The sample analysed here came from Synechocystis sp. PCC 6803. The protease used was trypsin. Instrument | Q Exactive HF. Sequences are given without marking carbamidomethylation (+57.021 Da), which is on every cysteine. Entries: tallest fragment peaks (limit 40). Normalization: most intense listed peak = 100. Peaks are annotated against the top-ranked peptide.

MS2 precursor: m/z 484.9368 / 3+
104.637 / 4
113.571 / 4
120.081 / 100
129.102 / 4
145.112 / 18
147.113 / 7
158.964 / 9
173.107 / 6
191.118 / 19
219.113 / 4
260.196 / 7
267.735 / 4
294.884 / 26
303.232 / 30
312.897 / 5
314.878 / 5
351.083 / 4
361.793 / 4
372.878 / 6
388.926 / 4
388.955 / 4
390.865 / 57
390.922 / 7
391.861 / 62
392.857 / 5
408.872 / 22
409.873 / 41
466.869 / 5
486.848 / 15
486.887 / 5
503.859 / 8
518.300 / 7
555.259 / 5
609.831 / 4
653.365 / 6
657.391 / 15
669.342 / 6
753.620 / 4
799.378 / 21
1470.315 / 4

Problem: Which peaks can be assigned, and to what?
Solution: 147.113 [y1 +K], 260.196 [y2 +L], 657.391 [y6], 518.300 [y9^2+ +HLQ], 653.365 [y12^2+ +AQA], 219.113 [b2 +FA], 129.102 [y1-H2O], 191.118 [a2], 120.081 [immonium F]

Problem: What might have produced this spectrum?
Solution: FAQAHLQPNSVLK (0.99)

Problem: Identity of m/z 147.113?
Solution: The ion observed at m/z 147.113 is y1. It represents the last residue (K), charge 1+.

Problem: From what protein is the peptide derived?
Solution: Penicillin-binding protein 4 (pbp, P74200), residues 273 to 285.

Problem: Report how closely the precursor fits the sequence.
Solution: m/z (calc) = 484.9368; error = +0.1 ppm.